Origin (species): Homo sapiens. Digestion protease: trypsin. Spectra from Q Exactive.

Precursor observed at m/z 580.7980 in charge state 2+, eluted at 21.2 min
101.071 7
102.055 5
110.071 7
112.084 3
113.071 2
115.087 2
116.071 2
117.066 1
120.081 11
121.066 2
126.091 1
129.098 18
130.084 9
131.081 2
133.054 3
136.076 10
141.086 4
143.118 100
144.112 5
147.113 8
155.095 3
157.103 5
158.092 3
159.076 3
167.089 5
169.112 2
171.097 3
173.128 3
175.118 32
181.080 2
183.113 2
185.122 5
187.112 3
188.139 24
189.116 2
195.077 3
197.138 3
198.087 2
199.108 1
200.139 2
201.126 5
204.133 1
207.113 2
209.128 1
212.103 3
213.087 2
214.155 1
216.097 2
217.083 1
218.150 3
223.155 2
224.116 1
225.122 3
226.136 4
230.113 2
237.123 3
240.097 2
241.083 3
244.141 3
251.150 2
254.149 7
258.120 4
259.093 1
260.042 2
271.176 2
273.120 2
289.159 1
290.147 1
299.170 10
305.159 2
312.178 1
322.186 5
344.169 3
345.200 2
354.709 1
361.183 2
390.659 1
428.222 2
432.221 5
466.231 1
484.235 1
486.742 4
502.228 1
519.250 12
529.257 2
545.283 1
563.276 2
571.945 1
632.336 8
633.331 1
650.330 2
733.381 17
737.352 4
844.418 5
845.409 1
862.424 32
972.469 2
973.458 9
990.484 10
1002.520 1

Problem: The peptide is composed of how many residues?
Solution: The peptide is 10 residues long.

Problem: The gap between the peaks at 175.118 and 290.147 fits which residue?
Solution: The residue mass of aspartate (D) is 115.027, which matches the gap of 115.029.

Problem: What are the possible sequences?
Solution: [+57.0215]-LQETLSAADR
Confidence: 90%

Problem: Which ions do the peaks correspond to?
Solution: 143.118 [a1] | 862.424 [y8] | 175.118 [y1] | 733.381 [y7] | 519.250 [y5] | 299.170 [b2] | 990.484 [y9] | 973.458 [y9-NH3] | 632.336 [y6] | 101.071 [immonium Q] | 432.221 [y4] | 102.055 [immonium E] | 844.418 [y8-H2O] | 486.742 [y9-H2O^2] | 158.092 [y1-NH3] | 212.103 [internal SAA-H2O] | 159.076 [internal SA] | 131.081 [internal SA-CO] | 271.176 [a2] | 230.113 [internal SAA] | 361.183 [y3] | 972.469 [y9-H2O] | 529.257 [b4] | 273.120 [y2-NH3] | 290.147 [y2] | 845.409 [y8-NH3] | 502.228 [y5-NH3]

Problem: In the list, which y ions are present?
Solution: y1, y2, y3, y4, y5, y6, y7, y8 and y9.

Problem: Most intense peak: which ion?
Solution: Assignment for m/z 143.118: a1, i.e. the first residue (L), charge 1+, minus CO.